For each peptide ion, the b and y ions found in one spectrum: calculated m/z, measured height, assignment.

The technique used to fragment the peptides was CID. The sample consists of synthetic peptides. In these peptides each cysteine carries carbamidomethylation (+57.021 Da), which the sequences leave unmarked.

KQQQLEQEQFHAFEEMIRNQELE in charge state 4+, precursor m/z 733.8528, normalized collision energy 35
257.143 1 b4^2
257.161 1 b2
261.145 18 y2
378.206 1 b6^2
385.219 1 b3
390.187 4 y3
394.698 1 y6^2
442.235 2 b7^2
451.241 2 y7^2
499.248 1 b12^3
506.757 1 b8^2
513.278 1 b4
518.246 3 y4
548.271 2 b13^3
549.259 1 y13^3
570.786 2 b9^2
581.282 2 y9^2
591.285 6 b14^3
598.282 2 y14^3
632.289 14 y5
634.299 16 b15^3
645.803 4 y10^2
677.979 6 b16^3
683.983 5 y16^3
715.674 16 b17^3
719.338 4 y11^2
755.405 3 b6
767.708 97 b18^3
788.390 14 y6
805.722 19 b19^3
821.902 7 b13^2
823.386 2 y13^2
848.408 100 b20^3
883.463 8 b7
886.424 56 b14^2
896.920 12 y14^2
901.474 9 y7
929.117 13 b22^3
935.436 6 y22^3
950.945 44 b15^2
960.949 3 y15^2
1012.506 1 b8
1016.465 35 b16^2
1032.514 2 y8
1073.007 3 b17^2
1089.500 1 y17^2
1140.564 1 b9
1151.058 3 b18^2
1161.557 1 y9
1210.563 1 y19^2
1274.592 1 y20^2
1287.633 1 b10
1290.599 1 y10
1336.630 1 b21^2
1338.622 1 y21^2

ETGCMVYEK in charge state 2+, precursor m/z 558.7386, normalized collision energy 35
231.098 2 b2
276.155 13 y2
288.119 1 b3
335.167 1 y5^2
415.183 5 y6^2
439.219 100 y3
443.694 13 y7^2
448.150 1 b4
494.217 2 y8^2
538.287 37 y4
579.190 1 b5
669.328 55 y5
678.259 4 b6
829.358 3 y6
841.322 1 b7
886.380 16 y7
970.365 2 b8
987.427 1 y8

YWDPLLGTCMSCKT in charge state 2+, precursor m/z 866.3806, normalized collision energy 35
248.160 1 y2
350.150 18 b2
408.191 4 y3
444.175 1 y7^2
465.177 37 b3
472.685 1 y8^2
495.223 9 y4
529.227 1 y9^2
562.230 3 b4
585.769 1 y10^2
626.264 7 y5
634.296 30 y11^2
675.314 16 b5
691.809 17 y12^2
784.849 4 y13^2
786.294 15 y6
788.398 73 b6
806.852 7 b13^2
845.419 13 b7
887.342 12 y7
944.363 92 y8
946.467 27 b8
1057.448 30 y9
1106.498 5 b9
1170.532 3 y10
1237.538 9 b10
1267.584 100 y11
1324.570 4 b11
1382.611 42 y12
1484.601 4 b12
1568.691 1 y13
1612.696 1 b13

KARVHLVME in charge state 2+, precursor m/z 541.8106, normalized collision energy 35
148.060 1 y1
200.139 4 b2
228.158 1 b4^2
279.101 23 y2
296.688 1 b5^2
353.230 9 b6^2
356.240 3 b3
364.194 2 y6^2
378.169 3 y3
402.764 40 b7^2
442.245 3 y7^2
455.309 6 b4
468.284 100 b8^2
477.763 15 y8^2
491.253 7 y4
592.368 11 b5
628.312 3 y5
705.452 20 b6
727.381 2 y6
804.520 43 b7
883.482 11 y7
935.561 9 b8
954.519 7 y8

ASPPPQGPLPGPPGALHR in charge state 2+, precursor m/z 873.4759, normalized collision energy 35
256.129 1 b3
312.178 1 y2
353.182 1 b4
425.262 1 y3
450.235 1 b5
451.254 1 y9^2
496.299 1 y4
507.796 1 y10^2
553.320 1 y5
556.322 1 y11^2
578.293 1 b6
635.315 1 b7
650.373 1 y6
697.389 4 y14^2
732.367 1 b8
745.915 5 y15^2
747.426 1 y7
786.420 1 b17^2
794.441 100 y16^2
804.448 1 y8
845.452 2 b9
901.500 4 y9
942.504 1 b10
999.526 1 b11
1014.584 1 y10
1096.579 1 b12
1111.637 2 y11
1168.659 2 y12
1193.631 1 b13
1250.653 1 b14
1296.717 1 y13
1321.690 1 b15
1393.770 1 y14
1434.774 1 b16
1490.823 1 y15
1571.833 1 b17
1587.875 1 y16

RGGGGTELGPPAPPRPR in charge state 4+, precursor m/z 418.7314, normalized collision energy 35
136.079 1 b3^2
143.429 1 y3^3
175.119 1 y1
175.780 1 y4^3
208.131 1 y5^3
214.130 1 b2
243.625 1 b6^2
263.166 1 y4^2
264.161 1 y7^3
271.151 1 b3
272.172 1 y2
296.512 22 y8^3
308.146 5 b7^2
311.693 1 y5^2
315.519 15 y9^3
328.173 1 b4
347.211 1 y6^2
353.214 19 y10^3
364.688 27 b8^2
385.194 9 b5
393.199 53 b9^2
395.738 6 y7^2
396.228 6 y11^3
428.273 1 y3
429.910 1 y12^3
441.725 1 b10^2
444.264 100 y8^2
472.775 77 y9^2
486.242 4 b6
486.932 1 y15^3
490.251 1 b11^2
525.326 1 y4
525.770 1 b12^2
529.317 31 y10^2
574.296 1 b13^2
593.838 2 y11^2
615.284 24 b7
622.378 1 y5
644.362 1 y12^2
693.415 1 y6
701.383 1 y14^2
728.369 3 b8
749.400 1 b16^2
758.405 1 y16^2
785.390 3 b9
790.468 1 y7
887.521 1 y8

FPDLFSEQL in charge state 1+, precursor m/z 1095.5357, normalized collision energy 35
360.155 9 b3
473.239 22 b4
476.235 1 y4
620.308 32 b5
623.304 12 y5
707.340 9 b6
836.383 58 b7
851.415 2 y7
948.467 10 y8
964.441 100 b8

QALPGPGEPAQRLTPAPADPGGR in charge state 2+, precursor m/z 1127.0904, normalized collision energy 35
313.187 1 b3
386.215 100 y4
410.240 1 b4
467.261 1 b5
526.280 1 y11^2
604.331 1 y12^2
621.336 1 b7
658.359 1 b13^2
669.331 1 y7
740.369 1 y8
750.378 2 b8
752.405 8 y15^2
757.410 1 b15^2
792.928 1 b16^2
837.421 3 y9
841.455 1 b17^2
845.437 1 y17^2
847.431 1 b9
893.963 3 y18^2
918.468 2 b10
922.474 1 y19^2
934.487 1 b19^2
938.469 1 y10
971.000 4 y20^2
983.013 1 b20^2
1011.524 1 b21^2
1027.542 3 y21^2
1046.526 1 b11
1051.553 2 y11
1207.654 1 y12
1315.712 1 b13
1335.713 1 y13
1406.750 1 y14
1416.759 1 b14
1503.803 4 y15
1584.849 1 b16
1632.845 1 y16
1752.939 1 b18
1786.919 1 y18
1867.966 85 b19
1940.994 1 y20

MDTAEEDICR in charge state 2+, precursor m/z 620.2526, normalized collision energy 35
175.119 3 y1
247.075 21 b2
335.150 33 y2
348.122 19 b3
411.177 5 y6^2
419.159 13 b4
446.695 6 y7^2
448.234 27 y3
497.219 38 y8^2
548.202 28 b5
554.732 11 y9^2
563.261 62 y4
677.245 17 b6
692.303 80 y5
792.272 18 b7
821.346 100 y6
892.383 45 y7
905.356 18 b8
993.431 54 y8
1065.386 12 b9
1108.458 15 y9

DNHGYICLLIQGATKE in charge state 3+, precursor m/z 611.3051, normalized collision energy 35
184.072 1 b3^2
189.105 1 y3^2
230.077 1 b2
253.134 1 y5^2
276.155 1 y2
294.114 1 b5^2
317.164 1 y6^2
367.136 2 b3
373.706 1 y7^2
377.203 1 y3
424.158 1 b4
430.248 1 y8^2
430.671 1 b7^2
448.240 1 y4
487.213 6 b8^2
505.262 4 y5
543.755 9 b9^2
587.221 2 b5
600.298 10 b10^2
623.347 1 y11^2
633.320 2 y6
664.327 11 b11^2
692.838 2 b12^2
700.305 1 b6
728.356 7 b13^2
733.390 1 y13^2
746.404 2 y7
778.880 21 b14^2
801.919 1 y14^2
842.927 100 b15^2
859.488 1 y8
860.336 1 b7
972.572 1 y9
973.420 1 b8
1086.504 2 b9
1132.603 1 y10
1199.588 1 b10
1245.687 1 y11
1327.646 1 b11
1384.668 1 b12
1455.705 1 b13
1556.753 1 b14

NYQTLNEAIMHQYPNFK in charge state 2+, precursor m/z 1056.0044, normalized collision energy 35
294.181 1 y2
406.172 7 b3
408.224 5 y3
505.277 82 y4
507.220 8 b4
589.295 1 y9^2
620.304 4 b5
624.813 2 y10^2
658.309 1 b11^2
668.340 47 y5
689.335 1 y11^2
722.338 1 b12^2
734.347 2 b6
746.356 4 y12^2
796.399 24 y6
802.898 9 y13^2
803.870 3 b13^2
852.396 3 b14^2
853.422 20 y14^2
863.389 11 b7
909.417 25 b15^2
917.451 37 y15^2
933.458 69 y7
934.427 47 b8
982.952 17 b16^2
998.983 20 y16^2
1047.510 36 b9
1064.498 44 y8
1177.582 35 y9
1178.551 36 b10
1248.619 50 y10
1315.610 27 b11
1377.662 25 y11
1443.669 39 b12
1491.705 52 y12
1604.789 16 y13
1606.732 100 b13
1703.785 2 b14
1705.837 15 y14
1817.828 5 b15
1833.895 2 y15
1964.896 1 b16

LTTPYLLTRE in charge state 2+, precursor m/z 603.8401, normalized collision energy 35
215.139 6 b2
304.162 7 y2
316.187 2 b3
316.192 2 y5^2
397.724 2 y6^2
405.209 18 y3
413.239 1 b4
446.250 28 y7^2
496.774 73 y8^2
518.293 18 y4
530.313 28 b9^2
547.298 1 y9^2
576.303 3 b5
631.377 13 y5
689.387 4 b6
794.441 7 y6
802.471 4 b7
891.493 100 y7
903.519 2 b8
992.541 41 y8
1059.620 5 b9
1093.589 2 y9

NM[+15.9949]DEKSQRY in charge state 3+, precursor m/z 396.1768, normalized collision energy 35
182.081 8 y1
233.624 1 y3^2
262.086 16 b2
277.140 5 y4^2
317.629 8 b5^2
338.182 6 y2
341.188 8 y5^2
361.145 5 b6^2
377.113 24 b3
405.709 38 y6^2
425.174 1 b7^2
463.222 100 y7^2
466.241 6 y3
506.155 2 b4
536.740 23 y8^2
553.273 15 y4
634.250 1 b5
681.368 1 y5
810.410 1 y6